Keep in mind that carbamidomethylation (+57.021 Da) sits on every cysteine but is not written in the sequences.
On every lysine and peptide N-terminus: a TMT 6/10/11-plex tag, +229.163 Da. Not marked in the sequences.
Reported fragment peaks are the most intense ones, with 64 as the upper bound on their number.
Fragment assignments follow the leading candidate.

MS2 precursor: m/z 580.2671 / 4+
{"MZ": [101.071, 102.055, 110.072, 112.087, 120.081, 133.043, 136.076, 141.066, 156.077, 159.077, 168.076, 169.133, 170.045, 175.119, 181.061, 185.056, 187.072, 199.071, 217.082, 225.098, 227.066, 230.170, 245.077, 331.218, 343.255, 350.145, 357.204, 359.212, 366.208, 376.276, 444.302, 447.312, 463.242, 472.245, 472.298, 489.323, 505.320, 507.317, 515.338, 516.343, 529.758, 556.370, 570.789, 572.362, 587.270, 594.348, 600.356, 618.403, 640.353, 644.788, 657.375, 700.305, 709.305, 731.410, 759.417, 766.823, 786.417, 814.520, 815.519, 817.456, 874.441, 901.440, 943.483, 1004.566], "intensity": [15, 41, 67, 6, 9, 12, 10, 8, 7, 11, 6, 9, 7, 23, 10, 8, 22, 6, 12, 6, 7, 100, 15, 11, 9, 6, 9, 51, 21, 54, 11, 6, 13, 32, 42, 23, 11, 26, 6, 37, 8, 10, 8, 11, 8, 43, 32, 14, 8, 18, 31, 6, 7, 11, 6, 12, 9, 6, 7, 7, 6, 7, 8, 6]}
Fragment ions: cleaved tag (230.17); imm H (110.07); y1 (376.28); b1 (359.21); y3 (594.35); b2 (472.30); imm E (102.06); b3 (600.36); y6(2+) (472.25); b4 (657.38); y2 (507.32); internal GE (187.07); y4(2+) (366.21); y9(2+) (644.79); internal ED (245.08); imm Q (101.07); y6-H2O(2+) (463.24); internal ED-CO (217.08); y11(2+) (766.82); a2 (444.30); y4 (731.41); a3 (572.36); a1 (331.22); internal GE-CO (159.08); b5 (786.42); y4-H2O(2+) (357.20); y7(2+) (529.76); y6 (943.48); b4-NH3 (640.35); y8(2+) (587.27); y10(2+) (709.31); b6 (901.44); internal ED-H2O (227.07); y10-H2O(2+) (700.31); internal HS (225.10); internal PDH (350.15)
Possible peptides:
* ELQGEDEDDDPDHSMK - 99%
Modifications: only the fixed ones
Calculated monoisotopic mass: 2317.0422 Da
Error: -1.2 ppm
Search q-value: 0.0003
Protein: Chromogranin-A (CHGA, A0A8I3PJT2)
Species: Canis lupus
Neutral mass: 2317.039 Da
Residues the ladder does not order: P11-D12

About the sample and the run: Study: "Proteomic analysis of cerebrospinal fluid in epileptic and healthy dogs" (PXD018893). Species: Canis lupus familiaris. The sample: material: cerebrospinal fluid. Cleavage enzyme: trypsin. The instrument used was Q Exactive Plus.